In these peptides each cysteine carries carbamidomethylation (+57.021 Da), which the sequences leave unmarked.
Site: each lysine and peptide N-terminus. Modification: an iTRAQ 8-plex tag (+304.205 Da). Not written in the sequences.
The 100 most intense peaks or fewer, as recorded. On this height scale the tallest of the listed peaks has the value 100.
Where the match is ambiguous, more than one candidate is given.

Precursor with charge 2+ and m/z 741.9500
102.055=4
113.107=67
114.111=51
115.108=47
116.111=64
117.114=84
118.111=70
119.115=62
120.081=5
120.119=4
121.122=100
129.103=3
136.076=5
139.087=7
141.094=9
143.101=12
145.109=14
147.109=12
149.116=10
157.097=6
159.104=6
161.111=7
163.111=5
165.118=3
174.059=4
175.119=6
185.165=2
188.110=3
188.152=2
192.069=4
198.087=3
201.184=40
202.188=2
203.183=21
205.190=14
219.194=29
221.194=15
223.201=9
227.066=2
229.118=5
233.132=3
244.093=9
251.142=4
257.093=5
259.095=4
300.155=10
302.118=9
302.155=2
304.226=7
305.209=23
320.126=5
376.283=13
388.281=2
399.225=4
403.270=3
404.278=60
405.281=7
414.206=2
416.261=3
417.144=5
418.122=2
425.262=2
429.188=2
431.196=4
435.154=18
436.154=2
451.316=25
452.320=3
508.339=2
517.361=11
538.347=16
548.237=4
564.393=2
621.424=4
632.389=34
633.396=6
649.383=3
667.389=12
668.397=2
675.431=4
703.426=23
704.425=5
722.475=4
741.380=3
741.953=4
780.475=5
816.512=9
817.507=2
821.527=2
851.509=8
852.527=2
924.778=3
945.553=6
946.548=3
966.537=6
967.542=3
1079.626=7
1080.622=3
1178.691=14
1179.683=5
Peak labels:
immonium E	102.055
reporter	113.107
reporter	114.111
reporter	115.108
reporter	116.111
reporter	117.114
reporter	118.111
reporter	119.115
reporter	120.119
reporter	121.122
int. IDA	300.155
tag ion	305.209
a1	376.283
b1	404.278
b1 13C	405.281
y1	451.316
y1 13C	452.320
b2	517.361
y2	538.347
b3	632.389
b3 13C	633.396
y3-H2O	649.383
y3	667.389
y3 13C	668.397
a4	675.431
b4	703.426
b4 13C	704.425
parent++	741.953
y4	780.475
b5	816.512
y5	851.509
b6	945.553
b6 13C	946.548
y6	966.537
y6 13C	967.542
y7	1079.626
y7 13C	1080.622
Likeliest peptide: VIDAIESK 0.99
Monoisotopic mass: 1481.8915 Da; Mass error: -4.1 ppm; Bond coverage: 7 of 7; Organism: Phaeodactylum tricornutum; Measured neutral mass: 1481.885 Da

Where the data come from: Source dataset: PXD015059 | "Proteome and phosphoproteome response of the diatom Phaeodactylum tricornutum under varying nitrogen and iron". The sample material stems from Phaeodactylum tricornutum. Conditions of this sample: material: cells. Cleaved with trypsin. Data were collected on LTQ Orbitrap Velos.